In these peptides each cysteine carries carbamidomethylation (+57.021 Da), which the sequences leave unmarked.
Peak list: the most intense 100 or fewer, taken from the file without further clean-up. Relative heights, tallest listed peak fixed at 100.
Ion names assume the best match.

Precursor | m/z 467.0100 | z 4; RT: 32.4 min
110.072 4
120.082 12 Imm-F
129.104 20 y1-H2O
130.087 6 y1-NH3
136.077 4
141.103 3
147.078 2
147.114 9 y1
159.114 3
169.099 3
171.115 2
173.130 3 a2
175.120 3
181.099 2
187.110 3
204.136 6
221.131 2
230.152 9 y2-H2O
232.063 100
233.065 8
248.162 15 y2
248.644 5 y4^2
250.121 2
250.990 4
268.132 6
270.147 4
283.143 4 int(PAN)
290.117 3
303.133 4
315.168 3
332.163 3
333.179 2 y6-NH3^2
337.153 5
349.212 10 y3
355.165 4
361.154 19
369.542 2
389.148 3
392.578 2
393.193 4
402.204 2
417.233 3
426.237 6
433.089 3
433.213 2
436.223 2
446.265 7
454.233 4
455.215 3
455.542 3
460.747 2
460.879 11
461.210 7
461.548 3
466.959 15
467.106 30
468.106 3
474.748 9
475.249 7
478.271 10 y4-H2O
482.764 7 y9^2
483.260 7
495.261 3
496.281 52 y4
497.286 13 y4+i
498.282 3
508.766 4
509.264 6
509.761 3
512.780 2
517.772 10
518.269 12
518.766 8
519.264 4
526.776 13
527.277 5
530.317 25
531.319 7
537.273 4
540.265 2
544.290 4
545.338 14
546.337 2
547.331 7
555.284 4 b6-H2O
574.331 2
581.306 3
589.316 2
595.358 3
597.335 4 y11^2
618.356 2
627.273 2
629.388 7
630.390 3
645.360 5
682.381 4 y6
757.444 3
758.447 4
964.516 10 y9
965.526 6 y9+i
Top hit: LSTPSSVTKPANSVFTTK
ID confidence: high, 90%
Modified residues: none | Chemical formula: C82H137N21O28 | Protein's organism: Homo sapiens | Observed mass: 1864.011 Da | Order taken from the database: L1-V7, T8-K9, P10-N12, S13-V14

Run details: The sample was obtained from Homo sapiens. Enzyme: trypsin. The data were collected using HCD fragmentation.